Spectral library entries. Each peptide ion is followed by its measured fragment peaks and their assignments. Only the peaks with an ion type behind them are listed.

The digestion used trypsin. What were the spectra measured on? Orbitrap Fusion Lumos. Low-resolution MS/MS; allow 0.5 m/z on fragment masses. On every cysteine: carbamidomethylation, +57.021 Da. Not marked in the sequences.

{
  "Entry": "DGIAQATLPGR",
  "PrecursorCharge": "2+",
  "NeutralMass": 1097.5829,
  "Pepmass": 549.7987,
  "peaks": {"157.19": [9, "y1-H2O"], "173.09": [7, "b2"], "175.19": [17, "y1"], "258.16": [21, "a3"], "286.19": [57, "b3"], "311.30": [10, "y3-H2O"], "312.24": [17, "y3-NH3"], "329.27": [60, "y3"], "339.20": [8, "b4-H2O"], "357.23": [18, "b4"], "398.37": [8, "y8-H2O(2+)"], "442.34": [22, "y4"], "468.30": [7, "b5-NH3"], "485.35": [8, "b5"], "541.06": [29, "precursor-H2O(2+)"], "543.36": [57, "y5"], "544.22": [7, "y5 isotope"], "596.42": [6, "y6-H2O"], "614.41": [100, "y6"], "615.28": [13, "y6 isotope"], "724.43": [6, "y7-H2O"], "742.50": [67, "y7"], "743.50": [8, "y7 isotope"], "796.49": [10, "y8-NH3"], "813.52": [94, "y8"], "814.50": [8, "y8 isotope"]}
}
Confidence: 99%